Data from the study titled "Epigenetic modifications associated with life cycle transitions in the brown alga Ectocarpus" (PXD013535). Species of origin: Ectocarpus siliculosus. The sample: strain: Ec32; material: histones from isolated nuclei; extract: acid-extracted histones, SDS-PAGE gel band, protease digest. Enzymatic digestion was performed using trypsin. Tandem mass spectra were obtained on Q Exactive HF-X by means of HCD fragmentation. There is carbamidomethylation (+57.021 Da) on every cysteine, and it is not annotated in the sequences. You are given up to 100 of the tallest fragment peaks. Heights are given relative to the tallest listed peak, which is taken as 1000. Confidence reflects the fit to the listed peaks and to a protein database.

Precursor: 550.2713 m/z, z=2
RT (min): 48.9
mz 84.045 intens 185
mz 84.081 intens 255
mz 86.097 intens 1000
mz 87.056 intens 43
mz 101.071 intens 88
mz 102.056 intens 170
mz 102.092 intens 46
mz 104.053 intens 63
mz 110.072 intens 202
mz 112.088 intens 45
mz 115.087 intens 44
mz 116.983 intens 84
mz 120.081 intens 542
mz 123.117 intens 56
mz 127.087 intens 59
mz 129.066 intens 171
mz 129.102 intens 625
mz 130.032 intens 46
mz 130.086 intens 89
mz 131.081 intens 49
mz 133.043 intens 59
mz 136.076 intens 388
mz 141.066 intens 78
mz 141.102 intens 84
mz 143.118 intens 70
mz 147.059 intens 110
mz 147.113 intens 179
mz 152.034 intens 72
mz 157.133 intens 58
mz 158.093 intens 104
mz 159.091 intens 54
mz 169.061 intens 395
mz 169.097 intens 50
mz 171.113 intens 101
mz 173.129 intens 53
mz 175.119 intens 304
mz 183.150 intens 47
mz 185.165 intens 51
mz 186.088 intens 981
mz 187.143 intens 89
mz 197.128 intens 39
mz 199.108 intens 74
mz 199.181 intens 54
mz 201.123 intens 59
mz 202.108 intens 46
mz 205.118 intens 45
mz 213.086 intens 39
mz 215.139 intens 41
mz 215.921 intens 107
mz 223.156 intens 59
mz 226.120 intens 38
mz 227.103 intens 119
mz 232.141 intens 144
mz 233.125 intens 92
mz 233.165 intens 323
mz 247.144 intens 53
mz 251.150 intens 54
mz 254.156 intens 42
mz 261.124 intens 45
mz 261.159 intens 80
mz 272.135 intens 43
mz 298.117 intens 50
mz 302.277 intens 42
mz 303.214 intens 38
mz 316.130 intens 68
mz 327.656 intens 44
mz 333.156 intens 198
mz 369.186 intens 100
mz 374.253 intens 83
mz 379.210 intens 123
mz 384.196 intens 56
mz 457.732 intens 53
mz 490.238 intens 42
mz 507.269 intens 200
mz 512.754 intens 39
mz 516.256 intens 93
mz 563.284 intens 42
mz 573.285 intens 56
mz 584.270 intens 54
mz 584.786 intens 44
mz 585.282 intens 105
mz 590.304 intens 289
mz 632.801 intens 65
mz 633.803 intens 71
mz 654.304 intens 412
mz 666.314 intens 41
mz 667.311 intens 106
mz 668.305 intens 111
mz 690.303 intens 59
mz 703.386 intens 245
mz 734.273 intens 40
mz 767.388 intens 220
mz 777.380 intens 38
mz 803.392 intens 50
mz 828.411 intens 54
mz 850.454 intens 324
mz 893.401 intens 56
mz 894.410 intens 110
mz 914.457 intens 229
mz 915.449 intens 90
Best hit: GQFIM(+15.99)QFGR
Estimated confidence: 99%
Elemental formula: C49H74N14O13S; Precursor error: -0.0 ppm; Matched intensity: 52%; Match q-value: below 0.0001; Protein match: Myosin motor domain-containing protein (Esi_0021_0069, D7FR52); Protein positions: 1067-1075; Organism: Ectocarpus siliculosus; Order not shown by the fragments: G1-Q2
Explained peaks:
86.097: Imm-L/I
186.088: b2
120.081: Imm-F
654.304: y5
169.061: b2-NH3
850.454: y7-CH4SO
233.165: internal FI-CO
175.119: y1
590.304: y5-CH4SO
703.386: y6-CH4SO
914.457: y7
767.388: y6
507.269: y4
333.156: b3
84.045: Imm-Q-NH3
232.141: y2
379.210: y3
158.093: a2
101.071: Imm-Q
261.159: internal FI
316.130: b3-NH3
104.053: Imm-M
384.196: y6 2+
457.732: y7 2+
112.088: Imm-R-NH3
327.656: y5 2+
490.238: y4-NH3